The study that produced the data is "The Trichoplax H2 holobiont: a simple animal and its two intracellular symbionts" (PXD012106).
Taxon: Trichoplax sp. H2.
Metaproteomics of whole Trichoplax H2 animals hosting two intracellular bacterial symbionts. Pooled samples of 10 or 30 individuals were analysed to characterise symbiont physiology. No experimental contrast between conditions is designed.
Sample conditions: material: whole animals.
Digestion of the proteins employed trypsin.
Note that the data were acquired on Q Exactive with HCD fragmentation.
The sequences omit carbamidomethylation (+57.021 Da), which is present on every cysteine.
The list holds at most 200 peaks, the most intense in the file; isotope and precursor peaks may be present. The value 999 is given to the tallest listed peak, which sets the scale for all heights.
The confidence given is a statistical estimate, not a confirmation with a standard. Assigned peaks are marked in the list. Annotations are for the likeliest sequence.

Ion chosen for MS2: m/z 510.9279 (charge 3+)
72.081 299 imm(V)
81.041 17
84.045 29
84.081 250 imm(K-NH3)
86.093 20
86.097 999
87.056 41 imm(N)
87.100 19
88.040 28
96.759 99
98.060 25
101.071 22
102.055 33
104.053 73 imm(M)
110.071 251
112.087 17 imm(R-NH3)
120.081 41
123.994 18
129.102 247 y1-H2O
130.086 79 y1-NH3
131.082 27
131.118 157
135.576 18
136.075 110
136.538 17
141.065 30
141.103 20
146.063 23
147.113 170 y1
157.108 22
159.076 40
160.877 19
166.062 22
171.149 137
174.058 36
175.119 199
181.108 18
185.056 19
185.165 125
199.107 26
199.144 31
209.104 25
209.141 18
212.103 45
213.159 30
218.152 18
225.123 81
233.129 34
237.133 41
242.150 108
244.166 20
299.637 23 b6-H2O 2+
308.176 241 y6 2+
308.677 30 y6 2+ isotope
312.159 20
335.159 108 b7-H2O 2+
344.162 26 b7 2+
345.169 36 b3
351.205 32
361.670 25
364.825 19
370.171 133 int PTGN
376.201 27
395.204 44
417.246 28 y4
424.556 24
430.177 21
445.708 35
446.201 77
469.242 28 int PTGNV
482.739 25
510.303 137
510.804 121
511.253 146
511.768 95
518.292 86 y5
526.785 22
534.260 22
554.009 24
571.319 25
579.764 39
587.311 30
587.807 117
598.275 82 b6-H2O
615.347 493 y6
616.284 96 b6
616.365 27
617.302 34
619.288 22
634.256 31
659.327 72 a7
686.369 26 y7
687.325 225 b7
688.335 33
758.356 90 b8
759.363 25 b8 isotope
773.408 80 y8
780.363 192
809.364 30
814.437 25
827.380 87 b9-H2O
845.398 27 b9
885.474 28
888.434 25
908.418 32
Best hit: RMGPSSAASAPTGNVK
Certainty: high
PTMs: none
Explained intensity: 41%
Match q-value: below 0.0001
Order taken from the database: R1-G3, P4-S6, G13-V15